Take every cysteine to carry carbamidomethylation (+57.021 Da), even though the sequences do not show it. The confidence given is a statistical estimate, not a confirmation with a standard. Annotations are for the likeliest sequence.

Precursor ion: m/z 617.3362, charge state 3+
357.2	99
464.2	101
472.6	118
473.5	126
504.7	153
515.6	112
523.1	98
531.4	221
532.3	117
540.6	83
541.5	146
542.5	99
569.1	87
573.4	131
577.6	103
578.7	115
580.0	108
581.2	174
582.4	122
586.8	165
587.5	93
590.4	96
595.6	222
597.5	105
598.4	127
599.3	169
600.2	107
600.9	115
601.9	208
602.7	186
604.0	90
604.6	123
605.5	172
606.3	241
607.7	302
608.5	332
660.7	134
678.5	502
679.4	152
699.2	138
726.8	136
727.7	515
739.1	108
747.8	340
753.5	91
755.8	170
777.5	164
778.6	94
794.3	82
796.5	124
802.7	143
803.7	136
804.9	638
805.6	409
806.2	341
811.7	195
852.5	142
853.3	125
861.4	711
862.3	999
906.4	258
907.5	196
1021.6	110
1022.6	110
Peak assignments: 357.2 is b3 | 531.4 is y5 | 586.8 is b11(2+) | 604.6 is y11(2+) | 660.7 is b12(2+) | 678.5 is y6 | 679.4 is y6 isotope | 747.8 is y14(2+) | 753.5 is b14(2+) | 777.5 is y7 | 778.6 is y7 isotope | 804.9 is y15(2+) | 852.5 is b16(2+) or y16-18(2+) | 861.4 is y16(2+) | 906.4 is y8 | 1021.6 is y9
Interpretation: KIDASKSVDEVFGEVVK 0.99
PTMs: none
Elemental formula: C82H136N20O28
Theoretical neutral mass: 1848.9833 Da
Precursor mass error: +1.9 ppm
Intensity explained: 32%
Cleavages seen: 10 of 16
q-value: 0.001
Residues whose order the peaks leave open: A4-K6, S7-V8, G13-E14, V15-K17

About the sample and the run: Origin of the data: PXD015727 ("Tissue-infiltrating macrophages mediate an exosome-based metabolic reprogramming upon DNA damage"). Organism(s): Mus musculus. Conditions of this sample: run type: fraction series; material: bone marrow-derived macrophage conditioned medium; medium: serum-free medium; time: 24 hours culture; extract: SDS-PAGE gel slices, in-gel trypsin digest. Enzyme used for proteolysis: trypsin. Acquisition instrument: LTQ Orbitrap. The fragment scans are low resolution (about ±0.5 m/z).